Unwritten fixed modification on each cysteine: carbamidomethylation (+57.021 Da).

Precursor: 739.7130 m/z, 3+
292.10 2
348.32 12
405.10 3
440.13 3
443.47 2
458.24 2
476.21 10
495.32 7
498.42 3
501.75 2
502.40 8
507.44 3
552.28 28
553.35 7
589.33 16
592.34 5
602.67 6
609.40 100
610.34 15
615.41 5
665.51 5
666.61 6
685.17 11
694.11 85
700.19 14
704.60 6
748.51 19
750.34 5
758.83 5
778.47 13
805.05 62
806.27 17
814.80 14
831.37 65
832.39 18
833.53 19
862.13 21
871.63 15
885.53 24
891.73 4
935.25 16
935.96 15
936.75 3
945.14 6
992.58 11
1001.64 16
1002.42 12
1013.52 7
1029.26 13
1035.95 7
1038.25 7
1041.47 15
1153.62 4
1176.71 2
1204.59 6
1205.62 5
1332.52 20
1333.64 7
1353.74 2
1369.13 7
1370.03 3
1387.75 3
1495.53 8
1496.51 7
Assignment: AAADFLQ(+0.98)IPLYQYLGGFNSK
Reliability: near certain
Modified residues: deamidation on Q7
Molecular formula: C105H153N23O30
Precursor mass error: +0.8 ppm
Intensity explained: 80%
Cleavages seen: 16 of 19
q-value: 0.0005
Source protein: Enolase (eno, P37869)
Protein's organism: Bacillus subtilis
Neutral mass: 2216.117 Da
Peaks accounted for:
292.10 2 n/a
348.32 12 y_3
405.10 3 n/a
440.13 3 n/a
443.47 2 y_8(2+)
458.24 2 b_5-H2O
476.21 10 b_5
495.32 7 y_4
498.42 3 n/a
501.75 2 n/a
502.40 8 n/a
507.44 3 y_9(2+)
552.28 28 y_5
553.35 7 y_5 M+1
589.33 16 b_6
592.34 5 y_6-NH3
602.67 6 n/a
609.40 100 y_6
610.34 15 y_6 M+1
615.41 5 n/a
665.51 5 n/a
666.61 6 n/a
685.17 11 n/a
694.11 85 y_12(2+)
700.19 14 n/a
704.60 6 n/a
748.51 19 b_13(2+)
750.34 5 y_13(2+)
758.83 5 n/a
778.47 13 n/a
805.05 62 b_14(2+)
806.27 17 n/a
814.80 14 y_14(2+)
831.37 65 b_8
832.39 18 b_8 M+1
833.53 19 b_15(2+)
862.13 21 b_16(2+)
871.63 15 y_15(2+)
885.53 24 y_8
891.73 4 n/a
935.25 16 n/a
935.96 15 b_17(2+) or y_16-H2O(2+)
936.75 3 n/a
945.14 6 y_16(2+)
992.58 11 b_18(2+)
1001.64 16 n/a
1002.42 12 n/a
1013.52 7 y_9
1029.26 13 y_18-H2O(2+)
1035.95 7 b_19(2+)
1038.25 7 y_18(2+)
1041.47 15 b_10
1153.62 4 n/a
1176.71 2 y_10
1204.59 6 b_11
1205.62 5 b_11 M+1
1332.52 20 b_12
1333.64 7 b_12 M+1
1353.74 2 n/a
1369.13 7 n/a
1370.03 3 n/a
1387.75 3 n/a
1495.53 8 b_13
1496.51 7 b_13 M+1

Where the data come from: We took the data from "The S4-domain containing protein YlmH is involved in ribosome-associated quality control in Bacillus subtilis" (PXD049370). The sample was obtained from Bacillus subtilis subsp. subtilis str. 168. FLAG-tagged protein pulled down with anti-FLAG M2 beads from LB-grown cells, SDS-PAGE, in-gel trypsin digestion, C18 cleanup; Easy-nLC 1200, 50 cm C18 column, 60 min gradient, Q Exactive Plus, HCD, label-free. Conditions of this sample: strain: 168; material: cells; medium: LB; extract: anti-FLAG affinity pull-down, in-gel tryptic digest. The digesting enzyme was trypsin. Mass spectrometer: Q Exactive Plus. Expect fragment mass errors of up to 0.5 m/z.